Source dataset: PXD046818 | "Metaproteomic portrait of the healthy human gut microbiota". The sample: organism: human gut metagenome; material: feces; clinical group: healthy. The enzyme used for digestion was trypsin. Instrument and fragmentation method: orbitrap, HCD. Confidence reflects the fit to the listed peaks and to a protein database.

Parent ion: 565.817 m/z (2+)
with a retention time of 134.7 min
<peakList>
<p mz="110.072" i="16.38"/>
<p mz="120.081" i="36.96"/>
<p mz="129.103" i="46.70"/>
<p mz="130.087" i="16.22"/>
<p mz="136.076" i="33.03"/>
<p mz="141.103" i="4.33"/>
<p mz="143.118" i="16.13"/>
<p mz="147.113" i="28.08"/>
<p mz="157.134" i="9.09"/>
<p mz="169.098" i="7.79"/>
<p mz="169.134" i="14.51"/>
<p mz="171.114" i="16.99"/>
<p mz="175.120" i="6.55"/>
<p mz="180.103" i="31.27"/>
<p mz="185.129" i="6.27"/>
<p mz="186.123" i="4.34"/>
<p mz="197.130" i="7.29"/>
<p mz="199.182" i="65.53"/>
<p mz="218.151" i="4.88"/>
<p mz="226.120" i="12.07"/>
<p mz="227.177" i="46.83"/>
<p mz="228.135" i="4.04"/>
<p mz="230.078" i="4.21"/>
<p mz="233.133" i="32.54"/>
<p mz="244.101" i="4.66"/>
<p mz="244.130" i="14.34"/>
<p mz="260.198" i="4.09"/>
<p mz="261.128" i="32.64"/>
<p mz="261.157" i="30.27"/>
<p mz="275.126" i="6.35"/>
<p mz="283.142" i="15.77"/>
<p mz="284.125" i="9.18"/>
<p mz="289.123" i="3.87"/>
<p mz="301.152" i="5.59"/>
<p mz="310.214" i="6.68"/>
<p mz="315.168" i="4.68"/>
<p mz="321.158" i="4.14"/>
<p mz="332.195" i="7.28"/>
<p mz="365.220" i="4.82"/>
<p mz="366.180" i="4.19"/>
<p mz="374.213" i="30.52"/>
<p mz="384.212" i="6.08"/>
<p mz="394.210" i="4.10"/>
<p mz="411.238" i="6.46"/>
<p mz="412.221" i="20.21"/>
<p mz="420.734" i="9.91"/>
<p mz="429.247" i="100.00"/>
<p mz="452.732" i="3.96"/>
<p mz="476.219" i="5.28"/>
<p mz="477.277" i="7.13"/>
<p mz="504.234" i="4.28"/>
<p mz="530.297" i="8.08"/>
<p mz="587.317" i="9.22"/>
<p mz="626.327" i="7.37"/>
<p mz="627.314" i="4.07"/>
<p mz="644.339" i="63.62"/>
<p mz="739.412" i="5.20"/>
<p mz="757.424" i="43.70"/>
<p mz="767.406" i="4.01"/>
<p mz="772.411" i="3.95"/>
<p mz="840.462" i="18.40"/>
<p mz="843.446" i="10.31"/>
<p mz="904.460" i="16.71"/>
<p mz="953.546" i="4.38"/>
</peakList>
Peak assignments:
- y1+ +K, 147.11
- y2+ +N, 261.16
- y3+ +A, 332.20
- y4+ +P, 429.25
- y5+ +T, 530.30
- y6+ +G, 587.32
- y7+ +G, 644.34
- y8+ +L, 757.42
- y9+ +M[Oxidation], 904.46
- y9++, 452.73
- b2+ +IL, 227.18
- b3+ +M[Oxidation], 374.21
- y1-H2O+, 129.10
- y1-NH3+, 130.09
- y2-NH3+, 244.13
- y3-NH3+, 315.17
- y4-H2O+, 411.24
- y4-NH3+, 412.22
- y7-H2O+, 626.33
- y7-NH3+, 627.31
- y8-H2O+, 739.41
- y9-CH4SO+, 840.46
- y9-CH4SO++, 420.73
- y10-CH4SO+, 953.55
- b3-CH4SO+, 310.21
- a2+, 199.18
- internal PA-CO, 141.10
- internal LG-CO, 143.12
- internal PA, 169.10
- internal LG, 171.11
- internal LGG, 228.14
- internal LM[Oxidation]-CO, 233.13
- internal LM[Oxidation], 261.13
- internal PAN, 283.14
ID: ILM[Oxidation]LGGTPANK (0.99)
Molecular formula: C49H87N13O15S | Theoretical neutral mass: 1129.6165 Da | Share of listed intensity explained: 73% | Bonds covered: 9 of 10 | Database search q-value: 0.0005 | Neutral mass: 1129.619 Da